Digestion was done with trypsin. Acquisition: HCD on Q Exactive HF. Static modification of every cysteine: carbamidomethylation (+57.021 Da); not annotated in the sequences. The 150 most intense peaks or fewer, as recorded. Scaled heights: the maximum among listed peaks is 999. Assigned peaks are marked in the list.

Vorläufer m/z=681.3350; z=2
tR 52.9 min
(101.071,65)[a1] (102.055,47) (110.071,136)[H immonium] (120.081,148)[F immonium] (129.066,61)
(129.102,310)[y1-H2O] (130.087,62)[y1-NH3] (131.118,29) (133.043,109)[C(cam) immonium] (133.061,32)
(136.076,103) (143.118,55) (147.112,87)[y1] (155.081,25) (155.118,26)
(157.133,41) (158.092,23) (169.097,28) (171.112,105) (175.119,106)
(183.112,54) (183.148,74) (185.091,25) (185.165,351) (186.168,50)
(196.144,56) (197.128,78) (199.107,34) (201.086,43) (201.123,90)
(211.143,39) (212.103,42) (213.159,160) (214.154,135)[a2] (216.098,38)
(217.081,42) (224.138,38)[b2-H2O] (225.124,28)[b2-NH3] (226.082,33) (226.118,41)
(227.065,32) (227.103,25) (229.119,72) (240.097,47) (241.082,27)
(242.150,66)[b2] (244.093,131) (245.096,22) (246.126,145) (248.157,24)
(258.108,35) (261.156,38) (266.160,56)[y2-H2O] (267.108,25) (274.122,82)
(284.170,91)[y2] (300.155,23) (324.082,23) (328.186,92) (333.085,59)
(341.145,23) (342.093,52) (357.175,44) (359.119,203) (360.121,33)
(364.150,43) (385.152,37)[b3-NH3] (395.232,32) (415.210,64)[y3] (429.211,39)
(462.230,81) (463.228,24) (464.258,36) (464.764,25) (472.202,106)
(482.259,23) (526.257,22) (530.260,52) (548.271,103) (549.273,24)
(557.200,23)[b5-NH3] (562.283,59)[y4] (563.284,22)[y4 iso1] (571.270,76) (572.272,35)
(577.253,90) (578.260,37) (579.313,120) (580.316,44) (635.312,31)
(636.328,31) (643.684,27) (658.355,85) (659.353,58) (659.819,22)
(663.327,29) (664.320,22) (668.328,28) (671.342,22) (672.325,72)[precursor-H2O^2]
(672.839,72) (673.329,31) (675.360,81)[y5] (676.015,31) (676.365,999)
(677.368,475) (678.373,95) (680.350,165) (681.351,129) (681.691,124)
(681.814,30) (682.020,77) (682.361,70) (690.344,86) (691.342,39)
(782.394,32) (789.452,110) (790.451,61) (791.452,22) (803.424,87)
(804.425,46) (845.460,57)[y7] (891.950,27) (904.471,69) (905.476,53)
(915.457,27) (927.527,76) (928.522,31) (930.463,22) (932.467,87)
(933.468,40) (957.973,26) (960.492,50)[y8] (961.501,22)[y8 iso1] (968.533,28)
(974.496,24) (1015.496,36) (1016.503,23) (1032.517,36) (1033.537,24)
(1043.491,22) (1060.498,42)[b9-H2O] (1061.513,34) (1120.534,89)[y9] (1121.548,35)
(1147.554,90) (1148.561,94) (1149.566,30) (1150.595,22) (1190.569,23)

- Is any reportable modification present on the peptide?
  The answer is no.

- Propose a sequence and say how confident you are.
  QICDGILFMHK
Match confidence: 0.90

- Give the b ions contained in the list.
  b2.